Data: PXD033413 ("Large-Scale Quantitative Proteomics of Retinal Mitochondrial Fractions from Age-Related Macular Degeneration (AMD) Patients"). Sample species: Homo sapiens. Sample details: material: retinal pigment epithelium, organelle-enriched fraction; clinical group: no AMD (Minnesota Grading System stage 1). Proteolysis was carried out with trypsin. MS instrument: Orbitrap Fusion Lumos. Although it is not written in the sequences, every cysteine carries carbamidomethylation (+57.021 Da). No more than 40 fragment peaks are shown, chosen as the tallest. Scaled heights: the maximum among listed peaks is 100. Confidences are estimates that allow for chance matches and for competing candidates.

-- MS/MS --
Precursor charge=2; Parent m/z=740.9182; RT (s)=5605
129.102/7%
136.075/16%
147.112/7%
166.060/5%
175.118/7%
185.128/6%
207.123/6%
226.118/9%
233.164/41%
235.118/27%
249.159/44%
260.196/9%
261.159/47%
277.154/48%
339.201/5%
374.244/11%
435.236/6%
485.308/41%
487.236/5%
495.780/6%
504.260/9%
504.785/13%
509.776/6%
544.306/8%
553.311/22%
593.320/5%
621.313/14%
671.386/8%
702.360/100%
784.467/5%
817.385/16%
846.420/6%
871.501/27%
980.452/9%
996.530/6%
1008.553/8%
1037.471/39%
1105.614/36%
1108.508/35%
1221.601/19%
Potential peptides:
1. LYVPHSLWPQIK	99%
PTMs: none
Molecular formula: C73H109N17O16
Monoisotopic mass: 1479.8238 Da
Precursor error: -1.3 ppm
Bonds covered: 9 of 11
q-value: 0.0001
Source protein: Delta-1-pyrroline-5-carboxylate dehydrogenase, mitochondrial (ALDH4A1, P30038)
Species: Homo sapiens
Observed mass: 1479.822 Da
Annotation:
147.112	y1
260.196	y2
485.308	y4
671.386	y5
784.467	y6
871.501	y7
1008.553	y8
504.785	y8^2
1105.614	y9
553.311	y9^2
277.154	b2
996.530	b8
129.102	y1-H2O
495.780	y8-H2O^2
544.306	y9-H2O^2
249.159	a2
207.123	int PH-CO
226.118	int PQ
235.118	int PH
339.201	int PQI
435.236	int PHSL
621.313	int PHSLW
136.075	Imm-Y